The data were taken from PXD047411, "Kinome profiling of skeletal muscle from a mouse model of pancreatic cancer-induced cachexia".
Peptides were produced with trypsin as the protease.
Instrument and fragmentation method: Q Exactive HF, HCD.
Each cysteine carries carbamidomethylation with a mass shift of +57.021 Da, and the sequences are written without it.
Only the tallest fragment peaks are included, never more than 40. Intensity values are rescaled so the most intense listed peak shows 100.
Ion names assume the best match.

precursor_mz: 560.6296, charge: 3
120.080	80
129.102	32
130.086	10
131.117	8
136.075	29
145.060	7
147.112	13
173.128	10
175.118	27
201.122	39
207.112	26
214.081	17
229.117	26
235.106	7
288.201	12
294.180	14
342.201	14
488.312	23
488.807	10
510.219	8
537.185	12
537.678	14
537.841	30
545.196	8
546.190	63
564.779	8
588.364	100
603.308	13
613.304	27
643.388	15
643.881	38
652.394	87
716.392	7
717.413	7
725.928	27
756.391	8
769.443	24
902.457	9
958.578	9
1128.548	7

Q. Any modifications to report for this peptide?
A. No, none.

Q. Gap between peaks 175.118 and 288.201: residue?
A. With a residue mass of 113.084, leucine or isoleucine (L/I) matches the gap of 113.083.

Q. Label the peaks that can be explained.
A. 175.118 (y1), 201.122 (a2), 229.117 (b2), 288.201 (y2), 342.201 (b3), 510.219 (PPEGE internal), 564.779 (y10^2), 603.308 (y5), 613.304 (y11^2), 716.392 (y6), 902.457 (y8), 1128.548 (y10)

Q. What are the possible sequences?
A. DILIPPEGELDAELR 0.99